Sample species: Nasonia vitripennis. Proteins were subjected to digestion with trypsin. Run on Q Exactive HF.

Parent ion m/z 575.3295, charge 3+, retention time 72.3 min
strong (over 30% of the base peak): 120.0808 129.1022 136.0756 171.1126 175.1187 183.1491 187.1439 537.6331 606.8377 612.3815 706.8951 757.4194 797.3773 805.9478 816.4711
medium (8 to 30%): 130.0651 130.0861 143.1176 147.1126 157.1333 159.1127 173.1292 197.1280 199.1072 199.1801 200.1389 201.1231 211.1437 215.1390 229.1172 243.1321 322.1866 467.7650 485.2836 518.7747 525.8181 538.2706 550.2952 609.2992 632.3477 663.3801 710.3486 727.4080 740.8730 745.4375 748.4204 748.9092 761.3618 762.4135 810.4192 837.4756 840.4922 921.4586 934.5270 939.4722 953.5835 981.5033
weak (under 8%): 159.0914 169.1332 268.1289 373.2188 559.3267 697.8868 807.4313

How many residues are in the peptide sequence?
The peptide has 15 residues.

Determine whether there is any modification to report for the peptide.
None to report.

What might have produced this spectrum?
IPTSILTNPLDRLDR (confidence 99%)

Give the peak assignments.
175.1187 -> y1, 559.3267 -> y4, 550.2952 -> y9^2+, 606.8377 -> y10^2+, 663.3801 -> y11^2+, 706.8951 -> y12^2+, 757.4194 -> y13^2+, 805.9478 -> y14^2+, 537.6331 -> y14^3+, 211.1437 -> b2, 981.5033 -> y8-NH3, 697.8868 -> y12-H2O^2+, 748.4204 -> y13-H2O^2+, 748.9092 -> y13-NH3^2+, 183.1491 -> a2